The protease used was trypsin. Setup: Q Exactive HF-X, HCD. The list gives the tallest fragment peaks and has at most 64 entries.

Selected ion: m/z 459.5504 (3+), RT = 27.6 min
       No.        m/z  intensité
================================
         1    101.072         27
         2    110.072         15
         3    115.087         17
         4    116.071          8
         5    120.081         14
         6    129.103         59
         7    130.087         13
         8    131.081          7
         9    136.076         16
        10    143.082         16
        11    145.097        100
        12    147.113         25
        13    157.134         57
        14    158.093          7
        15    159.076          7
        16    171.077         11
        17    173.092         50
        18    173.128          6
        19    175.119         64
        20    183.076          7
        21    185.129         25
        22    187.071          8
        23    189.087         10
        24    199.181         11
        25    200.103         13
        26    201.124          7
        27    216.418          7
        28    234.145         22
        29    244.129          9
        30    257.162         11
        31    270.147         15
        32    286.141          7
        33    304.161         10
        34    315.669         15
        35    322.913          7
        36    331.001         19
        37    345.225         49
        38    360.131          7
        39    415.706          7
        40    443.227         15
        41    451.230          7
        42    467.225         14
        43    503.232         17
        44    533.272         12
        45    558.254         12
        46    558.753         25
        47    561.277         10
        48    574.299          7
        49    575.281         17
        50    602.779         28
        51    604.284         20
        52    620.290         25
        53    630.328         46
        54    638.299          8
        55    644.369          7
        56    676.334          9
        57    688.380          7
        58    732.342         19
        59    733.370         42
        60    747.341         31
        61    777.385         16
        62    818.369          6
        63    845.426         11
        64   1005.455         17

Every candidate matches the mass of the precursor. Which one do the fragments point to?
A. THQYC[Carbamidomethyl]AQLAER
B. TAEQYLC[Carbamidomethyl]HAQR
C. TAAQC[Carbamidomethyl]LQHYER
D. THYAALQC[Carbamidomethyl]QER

Candidate C. Matched b and y ions stand at 3 for A, 4 for B, 12 for C and 3 for D.

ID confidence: 99%
Peak assignments:
175.119,y1 +R
304.161,y2 +E
467.225,y3 +Y
604.284,y4 +H
732.342,y5 +Q
845.426,y6 +L
1005.455,y7 +C[Carbamidomethyl]
503.232,y7^2+
602.779,y9^2+ +AQ
638.299,y10^2+ +A
173.092,b2 +TA
244.129,b3 +A
158.093,y1-NH3
558.254,y8-H2O^2+
558.753,y8-NH3^2+
145.097,a2
360.131,internal-AQC[Carbamidomethyl]
101.072,immonium Q
110.072,immonium H
136.076,immonium Y